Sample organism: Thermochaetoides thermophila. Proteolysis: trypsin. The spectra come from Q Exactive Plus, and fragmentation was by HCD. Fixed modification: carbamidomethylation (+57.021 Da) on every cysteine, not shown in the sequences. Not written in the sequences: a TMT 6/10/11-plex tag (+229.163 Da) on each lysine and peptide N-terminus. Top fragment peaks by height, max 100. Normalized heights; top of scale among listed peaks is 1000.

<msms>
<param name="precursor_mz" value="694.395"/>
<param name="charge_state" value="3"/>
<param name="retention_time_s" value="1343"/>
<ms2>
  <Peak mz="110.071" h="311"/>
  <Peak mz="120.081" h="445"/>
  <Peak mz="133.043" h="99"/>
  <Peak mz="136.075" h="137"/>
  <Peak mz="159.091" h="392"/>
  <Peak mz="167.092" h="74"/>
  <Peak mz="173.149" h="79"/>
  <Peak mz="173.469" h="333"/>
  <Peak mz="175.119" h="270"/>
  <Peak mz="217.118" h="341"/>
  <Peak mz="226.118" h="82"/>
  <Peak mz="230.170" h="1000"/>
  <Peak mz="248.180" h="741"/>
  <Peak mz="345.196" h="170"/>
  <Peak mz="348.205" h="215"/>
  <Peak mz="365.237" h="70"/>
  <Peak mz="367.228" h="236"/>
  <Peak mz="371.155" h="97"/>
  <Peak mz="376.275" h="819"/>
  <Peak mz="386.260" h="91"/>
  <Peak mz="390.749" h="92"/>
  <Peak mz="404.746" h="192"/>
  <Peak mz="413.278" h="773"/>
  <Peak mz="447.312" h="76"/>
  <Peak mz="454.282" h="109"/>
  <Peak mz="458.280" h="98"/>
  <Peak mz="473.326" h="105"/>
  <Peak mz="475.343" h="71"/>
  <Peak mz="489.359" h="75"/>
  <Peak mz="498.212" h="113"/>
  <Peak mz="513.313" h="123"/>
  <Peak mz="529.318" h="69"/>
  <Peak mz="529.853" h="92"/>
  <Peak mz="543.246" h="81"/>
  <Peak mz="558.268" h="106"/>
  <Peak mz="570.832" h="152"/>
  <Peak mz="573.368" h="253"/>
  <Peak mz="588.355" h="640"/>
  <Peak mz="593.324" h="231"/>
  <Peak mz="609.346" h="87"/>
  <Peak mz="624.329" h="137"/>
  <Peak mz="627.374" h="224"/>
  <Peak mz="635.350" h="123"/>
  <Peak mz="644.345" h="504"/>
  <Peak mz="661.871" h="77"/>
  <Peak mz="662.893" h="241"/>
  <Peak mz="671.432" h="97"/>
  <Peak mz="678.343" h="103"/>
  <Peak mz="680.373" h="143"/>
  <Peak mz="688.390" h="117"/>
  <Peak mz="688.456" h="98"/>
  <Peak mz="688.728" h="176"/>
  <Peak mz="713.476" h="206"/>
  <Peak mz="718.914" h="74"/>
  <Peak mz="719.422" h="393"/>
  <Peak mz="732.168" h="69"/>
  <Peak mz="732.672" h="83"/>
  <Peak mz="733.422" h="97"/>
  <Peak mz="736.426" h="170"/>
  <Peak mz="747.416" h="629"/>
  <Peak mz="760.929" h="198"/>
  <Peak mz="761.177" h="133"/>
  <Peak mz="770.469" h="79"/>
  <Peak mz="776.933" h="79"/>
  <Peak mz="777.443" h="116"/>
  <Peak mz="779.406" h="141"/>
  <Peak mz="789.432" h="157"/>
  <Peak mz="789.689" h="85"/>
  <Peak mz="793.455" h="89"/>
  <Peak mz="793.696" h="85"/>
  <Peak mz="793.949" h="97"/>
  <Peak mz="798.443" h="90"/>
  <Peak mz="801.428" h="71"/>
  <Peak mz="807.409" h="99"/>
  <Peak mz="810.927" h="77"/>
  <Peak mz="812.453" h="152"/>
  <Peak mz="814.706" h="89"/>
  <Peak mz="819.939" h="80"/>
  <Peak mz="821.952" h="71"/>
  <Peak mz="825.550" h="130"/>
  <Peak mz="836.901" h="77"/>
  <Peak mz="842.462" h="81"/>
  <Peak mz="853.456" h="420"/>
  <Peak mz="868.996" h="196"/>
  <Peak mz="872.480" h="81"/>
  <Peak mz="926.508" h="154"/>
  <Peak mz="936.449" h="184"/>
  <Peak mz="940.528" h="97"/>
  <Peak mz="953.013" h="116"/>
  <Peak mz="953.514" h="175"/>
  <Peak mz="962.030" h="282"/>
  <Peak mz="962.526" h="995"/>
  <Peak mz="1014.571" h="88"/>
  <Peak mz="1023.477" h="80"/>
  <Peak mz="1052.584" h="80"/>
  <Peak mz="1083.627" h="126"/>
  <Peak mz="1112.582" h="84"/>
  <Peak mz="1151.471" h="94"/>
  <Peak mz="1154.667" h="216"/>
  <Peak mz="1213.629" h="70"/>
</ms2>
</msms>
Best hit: DLADYESLKPDK [99%]
Formula: C85[13C]12H156N17[15N]3O29
Calculated monoisotopic mass: 2080.1661 Da
Cleavages seen: 9 of 11
Neutral mass: 2080.163 Da
Residues the ladder does not order: L8-K9, P10-D11
Identified fragments: 136.08 -> Imm-Y, 230.17 -> intact tag, 345.20 -> b1, 376.28 -> y1, 458.28 -> b2, 529.32 -> b3, 529.85 -> y5++, 573.37 -> y6++, 588.36 -> y3, 644.35 -> b4, 688.39 -> prec-H2O+++, 688.73 -> prec-H2O+++ iso1, 719.42 -> y8++, 747.42 -> b9++, 776.93 -> y9++, 807.41 -> b5, 812.45 -> y10++, 853.46 -> b11++, 869.00 -> y11++, 936.45 -> b6, 1023.48 -> b7